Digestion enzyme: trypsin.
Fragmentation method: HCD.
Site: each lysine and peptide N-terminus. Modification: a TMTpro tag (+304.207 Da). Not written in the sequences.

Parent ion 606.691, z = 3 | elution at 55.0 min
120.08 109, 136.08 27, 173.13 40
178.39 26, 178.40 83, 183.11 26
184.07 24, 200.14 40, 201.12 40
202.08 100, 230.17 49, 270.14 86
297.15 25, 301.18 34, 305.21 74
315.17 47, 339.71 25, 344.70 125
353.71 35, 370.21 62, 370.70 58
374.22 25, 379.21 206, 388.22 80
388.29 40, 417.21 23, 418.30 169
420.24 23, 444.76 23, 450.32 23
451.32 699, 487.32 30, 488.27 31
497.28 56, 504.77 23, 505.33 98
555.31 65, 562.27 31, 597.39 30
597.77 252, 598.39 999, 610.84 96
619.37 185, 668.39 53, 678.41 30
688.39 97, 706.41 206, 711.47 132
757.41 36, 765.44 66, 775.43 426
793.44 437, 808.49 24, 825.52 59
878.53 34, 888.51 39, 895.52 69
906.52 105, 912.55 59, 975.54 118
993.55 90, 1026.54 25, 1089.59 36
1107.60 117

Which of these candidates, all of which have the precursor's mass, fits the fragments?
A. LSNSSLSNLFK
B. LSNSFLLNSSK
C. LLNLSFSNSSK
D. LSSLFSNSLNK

Option A, LSNSSLSNLFK.

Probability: 0.99
Fragment annotation: 120.08 -> imm. F; 173.13 -> internal-SL-CO; 183.11 -> internal-SL-H2O; 184.07 -> internal-SN-H2O; 201.12 -> internal-SL; 202.08 -> internal-SN; 297.15 -> internal-LSN-H2O; 305.21 -> tag ion; 315.17 -> internal-LSN; 418.30 -> b1; 451.32 -> y1; 487.32 -> b2-H2O; 505.33 -> b2; 598.39 -> y2; 619.37 -> b3; 678.41 -> a4; 688.39 -> b4-H2O; 706.41 -> b4; 711.47 -> y3; 765.44 -> a5; 775.43 -> b5-H2O; 793.44 -> b5; 808.49 -> y4-NH3; 825.52 -> y4; 878.53 -> a6; 888.51 -> b6-H2O; 895.52 -> y5-NH3; 906.52 -> b6; 912.55 -> y5; 975.54 -> b7-H2O; 993.55 -> b7; 1089.59 -> b8-H2O; 1107.60 -> b8